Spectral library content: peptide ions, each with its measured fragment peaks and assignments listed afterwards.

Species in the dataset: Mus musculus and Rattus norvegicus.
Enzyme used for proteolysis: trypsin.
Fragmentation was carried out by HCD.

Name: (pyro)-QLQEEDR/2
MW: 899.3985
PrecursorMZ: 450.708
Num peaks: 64
101.072 15 immonium Q
102.056 37 immonium E
110.072 11
120.082 6
129.066 8
129.103 43
130.087 16
136.076 71
147.114 17
158.093 7 y1-NH3
175.120 81 y1
197.130 41 a2
209.093 9
209.132 10
217.083 7
225.123 11 b2
226.119 45
241.083 7
245.078 7
254.115 30
255.148 6
265.120 16
265.675 11
286.189 6
290.147 16 y2
293.115 6
302.797 7
303.215 22
312.679 5
321.191 24
329.645 14 y5-H2O++
353.184 9 b3
389.184 5
394.174 5
400.232 26
401.181 6 y3-H2O
408.141 5
417.180 15
417.258 100
419.189 20 y3
428.197 11
443.226 8
446.206 12
490.261 11
513.319 6
530.227 8 y4-H2O
530.344 33
533.765 8
548.232 28 y4
561.335 9
562.337 9
575.252 14
589.331 6
590.333 8
641.377 5
659.267 15 y5-NH3
659.386 12
661.247 9
676.287 7 y5
690.277 15
725.402 9
774.415 15
790.288 8
903.453 8
Confidence in the match: 0.99

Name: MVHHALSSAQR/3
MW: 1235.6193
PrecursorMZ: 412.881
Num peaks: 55
101.072 8 immonium Q
102.056 7
104.054 41 immonium M
110.072 84 immonium H
116.071 5
120.082 6
129.103 19
130.086 5
131.619 5
157.134 7
158.102 30
166.063 11
171.756 4
175.120 42 y1
181.109 10 internal HA-CO
202.110 6
203.122 61 a2
209.105 19 internal HA
220.110 7
237.136 20 internal VH
247.132 8 internal HH-CO
252.098 5
253.124 7 b4++
258.100 15
274.642 11 y5++
275.126 26 internal HH
286.152 16 y2-NH3
288.641 7 b5++
302.772 10
303.179 12 y2
328.154 13
331.185 16 y6++
345.183 5 b6++
350.165 6 b3-H2O
356.184 7
368.177 17 b3
374.158 6
374.214 17 y3
426.230 6 y8-H2O++
435.236 38 y8++
461.248 42 y4
473.228 8
477.242 13 a4
503.765 19 y9++
505.238 20 b4
518.270 6
527.237 5
530.262 8
531.258 8 y5-NH3
548.281 100 y5
576.270 22 b5
661.366 41 y6
732.401 60 y7
869.465 35 y8
914.573 6
Confidence in the match: 0.99